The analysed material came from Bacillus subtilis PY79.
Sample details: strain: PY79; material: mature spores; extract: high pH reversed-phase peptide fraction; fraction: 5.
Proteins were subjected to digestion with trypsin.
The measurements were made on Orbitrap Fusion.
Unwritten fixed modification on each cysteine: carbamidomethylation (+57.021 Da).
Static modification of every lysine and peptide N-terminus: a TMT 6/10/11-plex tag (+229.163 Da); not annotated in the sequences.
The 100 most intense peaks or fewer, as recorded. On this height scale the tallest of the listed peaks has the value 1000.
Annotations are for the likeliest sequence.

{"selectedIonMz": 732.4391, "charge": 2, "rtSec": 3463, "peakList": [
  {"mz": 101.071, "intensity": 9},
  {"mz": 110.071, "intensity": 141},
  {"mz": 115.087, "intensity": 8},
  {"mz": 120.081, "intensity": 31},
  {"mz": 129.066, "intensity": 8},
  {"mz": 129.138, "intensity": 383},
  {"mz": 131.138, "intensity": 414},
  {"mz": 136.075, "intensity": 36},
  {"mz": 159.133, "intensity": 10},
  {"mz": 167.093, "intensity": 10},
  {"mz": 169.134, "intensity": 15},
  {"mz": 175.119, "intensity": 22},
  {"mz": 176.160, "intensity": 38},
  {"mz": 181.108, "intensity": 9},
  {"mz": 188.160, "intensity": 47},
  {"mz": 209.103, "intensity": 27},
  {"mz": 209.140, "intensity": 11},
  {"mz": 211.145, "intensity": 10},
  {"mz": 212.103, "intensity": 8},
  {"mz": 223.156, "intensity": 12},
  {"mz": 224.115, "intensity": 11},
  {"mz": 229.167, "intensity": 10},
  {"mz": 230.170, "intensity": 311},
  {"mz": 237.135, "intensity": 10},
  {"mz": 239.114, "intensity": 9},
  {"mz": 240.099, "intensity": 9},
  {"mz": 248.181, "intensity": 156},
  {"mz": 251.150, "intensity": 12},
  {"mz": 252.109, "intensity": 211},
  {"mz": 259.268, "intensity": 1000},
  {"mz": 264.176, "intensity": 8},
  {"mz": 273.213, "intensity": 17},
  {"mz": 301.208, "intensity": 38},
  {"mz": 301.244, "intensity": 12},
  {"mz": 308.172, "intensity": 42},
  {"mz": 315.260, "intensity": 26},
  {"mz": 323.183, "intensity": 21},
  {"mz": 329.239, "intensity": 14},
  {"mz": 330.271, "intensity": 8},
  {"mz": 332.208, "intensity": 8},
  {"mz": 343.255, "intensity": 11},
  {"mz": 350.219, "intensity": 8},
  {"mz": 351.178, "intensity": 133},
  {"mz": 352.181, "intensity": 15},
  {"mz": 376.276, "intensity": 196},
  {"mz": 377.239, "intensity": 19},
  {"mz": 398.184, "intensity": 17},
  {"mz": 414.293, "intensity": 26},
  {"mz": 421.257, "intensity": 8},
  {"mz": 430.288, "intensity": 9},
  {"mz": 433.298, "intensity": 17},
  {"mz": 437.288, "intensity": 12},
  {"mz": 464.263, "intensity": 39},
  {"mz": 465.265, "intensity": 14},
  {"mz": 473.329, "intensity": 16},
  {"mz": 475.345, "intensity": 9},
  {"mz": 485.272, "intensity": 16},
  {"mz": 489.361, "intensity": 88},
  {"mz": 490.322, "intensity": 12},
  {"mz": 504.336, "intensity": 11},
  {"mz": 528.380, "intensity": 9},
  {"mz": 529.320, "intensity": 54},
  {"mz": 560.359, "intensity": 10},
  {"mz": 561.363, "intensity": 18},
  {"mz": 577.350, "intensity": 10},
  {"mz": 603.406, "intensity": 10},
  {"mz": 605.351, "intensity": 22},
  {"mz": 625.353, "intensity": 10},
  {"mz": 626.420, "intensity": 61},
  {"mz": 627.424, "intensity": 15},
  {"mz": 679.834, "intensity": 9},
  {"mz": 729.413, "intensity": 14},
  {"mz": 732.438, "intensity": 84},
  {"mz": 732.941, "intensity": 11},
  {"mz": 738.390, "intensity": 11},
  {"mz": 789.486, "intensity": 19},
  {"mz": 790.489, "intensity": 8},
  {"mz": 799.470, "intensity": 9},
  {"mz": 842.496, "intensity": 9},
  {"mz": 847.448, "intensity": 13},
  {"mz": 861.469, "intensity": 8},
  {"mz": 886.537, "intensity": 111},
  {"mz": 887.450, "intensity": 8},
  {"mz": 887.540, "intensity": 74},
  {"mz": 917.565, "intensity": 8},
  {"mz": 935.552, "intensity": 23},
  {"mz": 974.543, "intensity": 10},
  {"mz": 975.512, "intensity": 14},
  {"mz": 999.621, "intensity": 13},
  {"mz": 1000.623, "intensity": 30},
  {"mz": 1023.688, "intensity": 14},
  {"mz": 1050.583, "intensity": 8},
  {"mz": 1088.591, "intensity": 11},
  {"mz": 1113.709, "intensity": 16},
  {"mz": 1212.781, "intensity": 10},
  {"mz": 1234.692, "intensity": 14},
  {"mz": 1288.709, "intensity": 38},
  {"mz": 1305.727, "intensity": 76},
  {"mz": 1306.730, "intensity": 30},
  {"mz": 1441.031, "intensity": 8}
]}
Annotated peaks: y1 +K = 376.276, y2 +I = 489.361, y3 +N = 603.406, y6 +GQF = 935.552, y7 +N[Deamidated] = 1050.583, b1 +A = 301.208, b2 +I = 414.293, b3 +N[Deamidated] = 529.320, b6 +GQF = 861.469, b7 +N = 975.512, b8 +I = 1088.591, a1 = 273.213, parent++ = 732.438, imm. Q = 101.071, imm. F = 120.081, intact tag = 230.170, reporter = 129.138, reporter = 131.138, parent++ M+1 = 732.941
Matches:
1. AIN[Deamidated]GQFNIK - fair, 70%